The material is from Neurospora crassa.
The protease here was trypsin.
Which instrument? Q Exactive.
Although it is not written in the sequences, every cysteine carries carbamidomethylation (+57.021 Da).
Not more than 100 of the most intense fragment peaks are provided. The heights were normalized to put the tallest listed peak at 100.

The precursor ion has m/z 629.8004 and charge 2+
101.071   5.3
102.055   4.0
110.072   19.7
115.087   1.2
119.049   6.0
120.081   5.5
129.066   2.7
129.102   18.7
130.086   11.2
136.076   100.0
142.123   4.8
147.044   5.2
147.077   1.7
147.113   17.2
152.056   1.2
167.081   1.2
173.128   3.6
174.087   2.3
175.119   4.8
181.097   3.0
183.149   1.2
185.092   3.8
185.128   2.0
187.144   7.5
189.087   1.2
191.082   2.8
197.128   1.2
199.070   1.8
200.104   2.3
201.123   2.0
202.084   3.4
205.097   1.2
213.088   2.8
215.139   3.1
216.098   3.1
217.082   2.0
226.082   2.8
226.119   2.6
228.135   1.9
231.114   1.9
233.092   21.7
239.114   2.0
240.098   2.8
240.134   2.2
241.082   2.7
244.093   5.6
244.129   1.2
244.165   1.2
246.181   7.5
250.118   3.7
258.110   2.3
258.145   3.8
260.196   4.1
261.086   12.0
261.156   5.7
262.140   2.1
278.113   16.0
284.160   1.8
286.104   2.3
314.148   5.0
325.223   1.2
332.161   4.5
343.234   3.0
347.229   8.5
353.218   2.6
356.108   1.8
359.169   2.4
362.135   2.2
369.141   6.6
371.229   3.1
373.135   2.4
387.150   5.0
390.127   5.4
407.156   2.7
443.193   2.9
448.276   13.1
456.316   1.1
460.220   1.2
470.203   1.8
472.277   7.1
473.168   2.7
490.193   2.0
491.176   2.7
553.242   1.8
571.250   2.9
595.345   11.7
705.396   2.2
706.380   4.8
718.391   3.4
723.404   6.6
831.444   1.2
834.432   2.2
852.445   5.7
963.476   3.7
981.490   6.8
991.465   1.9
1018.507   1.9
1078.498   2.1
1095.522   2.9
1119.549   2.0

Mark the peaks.
147.113 is y1 +K, 246.181 is y2 +V, 347.229 is y3 +T, 448.276 is y4 +T, 595.345 is y5 +F, 723.404 is y6 +Q, 852.445 is y7 +E, 981.490 is y8 +E, 1095.522 is y9 +N, 278.113 is b2 +YN, 407.156 is b3 +E, 129.102 is y1-H2O, 130.086 is y1-NH3, 705.396 is y6-H2O, 706.380 is y6-NH3, 834.432 is y7-H2O, 963.476 is y8-H2O, 1078.498 is y9-NH3, 261.086 is b2-NH3, 390.127 is b3-NH3, 250.118 is a2, 173.128 is TV-CO internal, 201.123 is TV internal, 216.098 is NE-CO internal, 226.082 is NE-H2O internal, 240.098 is EQ-H2O internal, 244.093 is NE internal, 258.110 is EQ internal, 369.141 is EEQ-H2O internal, 373.135 is NEE internal, 387.150 is EEQ internal, 101.071 is Q immonium, 102.055 is E immonium, 120.081 is F immonium, 136.076 is Y immonium

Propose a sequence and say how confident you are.
YNEEQFTTVK
Posterior probability: 99%
Alternative assignments: none